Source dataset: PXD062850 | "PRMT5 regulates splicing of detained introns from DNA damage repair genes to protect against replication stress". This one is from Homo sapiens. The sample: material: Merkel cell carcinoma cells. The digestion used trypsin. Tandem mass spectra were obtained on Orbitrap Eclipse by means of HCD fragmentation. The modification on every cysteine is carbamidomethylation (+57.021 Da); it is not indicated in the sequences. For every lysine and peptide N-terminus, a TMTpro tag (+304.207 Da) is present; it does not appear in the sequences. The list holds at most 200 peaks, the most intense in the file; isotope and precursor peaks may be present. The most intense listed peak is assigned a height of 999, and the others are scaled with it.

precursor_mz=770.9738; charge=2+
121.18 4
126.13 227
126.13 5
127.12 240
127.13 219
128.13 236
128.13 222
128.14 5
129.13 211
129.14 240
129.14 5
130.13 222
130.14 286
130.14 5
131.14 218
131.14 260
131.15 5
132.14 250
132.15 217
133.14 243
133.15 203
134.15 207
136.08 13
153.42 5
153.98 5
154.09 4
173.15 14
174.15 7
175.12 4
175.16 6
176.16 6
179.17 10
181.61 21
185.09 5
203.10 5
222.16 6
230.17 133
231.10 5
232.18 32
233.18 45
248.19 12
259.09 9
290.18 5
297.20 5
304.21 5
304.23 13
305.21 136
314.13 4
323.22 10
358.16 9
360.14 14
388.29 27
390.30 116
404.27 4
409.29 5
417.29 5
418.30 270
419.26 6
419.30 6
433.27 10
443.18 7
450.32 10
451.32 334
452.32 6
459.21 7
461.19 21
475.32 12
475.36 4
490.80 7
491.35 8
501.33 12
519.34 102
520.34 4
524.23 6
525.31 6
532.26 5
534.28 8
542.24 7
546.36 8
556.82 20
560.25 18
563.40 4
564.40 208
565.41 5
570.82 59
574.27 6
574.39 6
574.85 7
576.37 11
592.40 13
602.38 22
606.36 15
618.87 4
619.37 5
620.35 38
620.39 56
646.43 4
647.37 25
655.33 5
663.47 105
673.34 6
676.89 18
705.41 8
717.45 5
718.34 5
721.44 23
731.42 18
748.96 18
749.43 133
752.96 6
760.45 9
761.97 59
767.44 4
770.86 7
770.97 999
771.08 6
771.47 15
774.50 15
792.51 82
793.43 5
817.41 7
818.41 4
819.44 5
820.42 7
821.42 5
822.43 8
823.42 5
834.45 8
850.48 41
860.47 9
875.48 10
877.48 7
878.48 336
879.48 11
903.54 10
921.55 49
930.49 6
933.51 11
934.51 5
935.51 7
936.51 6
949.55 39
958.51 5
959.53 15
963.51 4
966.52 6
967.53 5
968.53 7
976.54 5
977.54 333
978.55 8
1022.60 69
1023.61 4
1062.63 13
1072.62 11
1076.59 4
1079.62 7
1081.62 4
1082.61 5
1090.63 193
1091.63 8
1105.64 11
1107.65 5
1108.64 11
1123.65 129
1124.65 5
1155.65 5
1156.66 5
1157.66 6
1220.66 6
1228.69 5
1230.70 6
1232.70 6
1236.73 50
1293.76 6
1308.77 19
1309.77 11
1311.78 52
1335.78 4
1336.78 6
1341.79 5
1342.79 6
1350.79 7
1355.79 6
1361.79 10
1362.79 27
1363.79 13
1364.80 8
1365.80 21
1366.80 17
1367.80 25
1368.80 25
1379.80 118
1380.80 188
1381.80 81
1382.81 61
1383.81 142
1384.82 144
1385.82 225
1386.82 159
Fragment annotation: 451.32 -> y1+ +K, 564.40 -> y2+ +I, 663.47 -> y3+ +V, 792.51 -> y4+ +E, 921.55 -> y5+ +E, 1022.60 -> y6+ +T, 1123.65 -> y7+ +T, 418.30 -> b1+ +L, 519.34 -> b2+ +T, 620.39 -> b3+ +T, 749.43 -> b4+ +E, 878.48 -> b5+ +E, 977.54 -> b6+ +V, 1090.63 -> b7+ +I, 774.50 -> y4-H2O+, 903.54 -> y5-H2O+, 1105.64 -> y7-H2O+, 501.33 -> b2-H2O+, 602.38 -> b3-H2O+, 731.42 -> b4-H2O+, 860.47 -> b5-H2O+, 959.53 -> b6-H2O+, 1072.62 -> b7-H2O+, 390.30 -> a1+, 491.35 -> a2+, 592.40 -> a3+, 721.44 -> a4+, 850.48 -> a5+, 949.55 -> a6+, 1062.63 -> a7+, 761.97 -> prec-H2O++, 770.97 -> prec++, 185.09 -> internal TT-H2O, 203.10 -> internal TT, 231.10 -> internal TE, 259.09 -> internal EE, 358.16 -> internal EEV, 360.14 -> internal TEE, 459.21 -> internal TEEV, 461.19 -> internal TTEE, 305.21 -> whole tag, 126.13 -> reporter, 126.13 -> reporter, 127.12 -> reporter, 127.13 -> reporter, 128.13 -> reporter, 128.13 -> reporter, 128.14 -> reporter, 129.13 -> reporter, 129.14 -> reporter, 129.14 -> reporter, 130.13 -> reporter, 130.14 -> reporter, 130.14 -> reporter, 131.14 -> reporter, 131.14 -> reporter, 131.15 -> reporter, 132.14 -> reporter, 132.15 -> reporter, 133.14 -> reporter, 133.15 -> reporter, 134.15 -> reporter, 419.30 -> b1+ M+1, 452.32 -> y1+ M+1, 565.41 -> y2+ M+1, 771.47 -> prec++ M+1, 879.48 -> b5+ M+1, 978.55 -> b6+ M+1, 1023.61 -> y6+ M+1, 1091.63 -> b7+ M+1, 1124.65 -> y7+ M+1
Best match: LTTEEVIK 0.99
Modified residues: only the fixed ones
Formula: C57[13C]14H123N11[15N]4O21
Monoisotopic mass: 1539.9369 Da
Precursor mass error: -2.5 ppm
Explained intensity: 76%
Backbone bonds with an ion: 7 of 7
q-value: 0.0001
Source protein: Protein phosphatase 1G (PPM1G, O15355)
Neutral mass: 1539.933 Da
Stretches of unproven order: none